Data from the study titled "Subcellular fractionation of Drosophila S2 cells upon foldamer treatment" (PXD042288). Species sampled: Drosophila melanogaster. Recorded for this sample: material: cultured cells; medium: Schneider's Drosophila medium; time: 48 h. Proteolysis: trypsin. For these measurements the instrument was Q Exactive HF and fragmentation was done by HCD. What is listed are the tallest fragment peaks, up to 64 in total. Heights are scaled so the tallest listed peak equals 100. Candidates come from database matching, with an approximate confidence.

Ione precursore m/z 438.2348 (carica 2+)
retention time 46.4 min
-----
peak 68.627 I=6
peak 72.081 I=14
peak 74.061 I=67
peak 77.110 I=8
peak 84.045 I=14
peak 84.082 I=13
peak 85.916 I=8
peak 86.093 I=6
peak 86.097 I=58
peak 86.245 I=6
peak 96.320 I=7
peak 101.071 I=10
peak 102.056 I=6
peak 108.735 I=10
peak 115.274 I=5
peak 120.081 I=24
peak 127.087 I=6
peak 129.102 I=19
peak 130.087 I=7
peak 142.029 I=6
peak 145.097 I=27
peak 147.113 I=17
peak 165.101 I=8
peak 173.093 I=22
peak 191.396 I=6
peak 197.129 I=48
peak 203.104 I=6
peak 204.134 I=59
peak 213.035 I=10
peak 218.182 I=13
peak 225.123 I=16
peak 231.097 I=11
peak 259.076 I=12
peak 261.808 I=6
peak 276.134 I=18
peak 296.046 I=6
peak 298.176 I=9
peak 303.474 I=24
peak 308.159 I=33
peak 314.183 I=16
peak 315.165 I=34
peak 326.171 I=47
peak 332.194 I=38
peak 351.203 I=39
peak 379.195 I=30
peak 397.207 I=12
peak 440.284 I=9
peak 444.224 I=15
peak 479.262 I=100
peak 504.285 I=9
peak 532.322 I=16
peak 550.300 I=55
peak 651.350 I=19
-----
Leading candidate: [Gln->pyro-Glu]-QLTAFQGK (very strong, 99%)
Formula: C40H62N10O12 | Mass error: +0.2 ppm | Bond coverage: 6 of 7 | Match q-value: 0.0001 | Precursor neutral mass: 874.455 Da
Ions assigned:
imm(T)	74.061
a1+	84.045
imm(K-NH3)	84.082
imm(L/I)	86.097
imm(Q)	101.071
imm(F)	120.081
y1-H2O+	129.102
y1-NH3+	130.087
int. TA-CO	145.097
y1+	147.113
int. TA	173.093
a2+	197.129
y2+	204.134
b2+	225.123
int. FQ	276.134
a3+	298.176
b3-H2O+	308.159
y3-H2O+	314.183
y3-NH3+	315.165
b3+	326.171
y3+	332.194
b4-H2O+	379.195
b4+	397.207
y4+	479.262
y5+	550.300
y6+	651.350